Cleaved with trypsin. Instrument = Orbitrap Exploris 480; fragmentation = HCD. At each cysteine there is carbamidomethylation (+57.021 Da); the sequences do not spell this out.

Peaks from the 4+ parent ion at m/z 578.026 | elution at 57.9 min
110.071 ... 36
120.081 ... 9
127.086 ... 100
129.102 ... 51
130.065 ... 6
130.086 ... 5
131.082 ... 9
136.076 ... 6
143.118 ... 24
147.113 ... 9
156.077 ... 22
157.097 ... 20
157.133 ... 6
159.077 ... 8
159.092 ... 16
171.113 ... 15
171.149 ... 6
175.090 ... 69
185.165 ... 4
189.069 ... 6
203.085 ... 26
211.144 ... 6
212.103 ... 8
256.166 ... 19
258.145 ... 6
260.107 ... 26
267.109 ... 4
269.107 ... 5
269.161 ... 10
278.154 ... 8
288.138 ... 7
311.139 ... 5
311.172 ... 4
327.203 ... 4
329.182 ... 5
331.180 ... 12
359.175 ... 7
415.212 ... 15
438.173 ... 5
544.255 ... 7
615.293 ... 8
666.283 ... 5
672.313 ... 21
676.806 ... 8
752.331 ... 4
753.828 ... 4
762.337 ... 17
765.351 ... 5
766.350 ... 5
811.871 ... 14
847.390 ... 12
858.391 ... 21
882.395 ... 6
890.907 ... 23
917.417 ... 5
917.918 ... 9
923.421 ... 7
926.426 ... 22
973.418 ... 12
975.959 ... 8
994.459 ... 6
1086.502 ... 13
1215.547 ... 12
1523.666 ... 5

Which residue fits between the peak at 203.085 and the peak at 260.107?
The step is 57.022; glycine (G) has residue mass 57.021 and matches it.

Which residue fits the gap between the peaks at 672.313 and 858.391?
Observed 186.078, residue mass 186.079, matched to tryptophan (W).

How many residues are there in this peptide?
It has 22 residues.

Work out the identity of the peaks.
147.113 [y1 +K] | 278.154 [y2 +M] | 415.212 [y3 +H] | 544.255 [y4 +E] | 615.293 [y5 +A] | 672.313 [y6 +G] | 858.391 [y7 +W] | 973.418 [y8 +D] | 1086.502 [y9 +L] | 1215.547 [y10 +E] | 676.806 [y11²⁺ +H] | 1523.666 [y13 +GN] | 762.337 [y13²⁺] | 811.871 [y14²⁺ +V] | 847.390 [y15²⁺ +A] | 890.907 [y16²⁺ +S] | 926.426 [y17²⁺ +A] | 975.959 [y18²⁺ +V] | 203.085 [b2 +AM] | 260.107 [b3 +G] | 359.175 [b4 +V] | 129.102 [y1-H2O] | 130.086 [y1-NH3] | 753.828 [y13-NH3²⁺] | 882.395 [y16-NH3²⁺] | 917.417 [y17-H2O²⁺] | 917.918 [y17-NH3²⁺] | 175.090 [a2] | 331.180 [a4] | 131.082 [AS-CO internal] | 143.118 [VA-CO internal] | 157.097 [GV internal] | 159.077 [AS internal] | 171.113 [VA internal] | 189.069 [MG internal] | 256.166 [GVV internal] | 258.145 [VAS internal] | 267.109 [HE internal] | 269.107 [HM internal] | 288.138 [MGV internal] | 327.203 [GVVA internal] | 329.182 [VASA internal] | 438.173 [GNHE internal] | 110.071 [immonium H] | 159.092 [immonium W]

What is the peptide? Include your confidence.
- AMGVVASAVGNHELDWGAEHMK, probability 99%

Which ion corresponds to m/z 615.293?
mz=615.293; ion=y5; description=the last 5 residues (AEHMK), charge 1+

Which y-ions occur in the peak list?
y1, y2, y3, y4, y5, y6, y7, y8, y9, y10, y11, y13, y14, y15, y16, y17 and y18.

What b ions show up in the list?
b2, b3 and b4.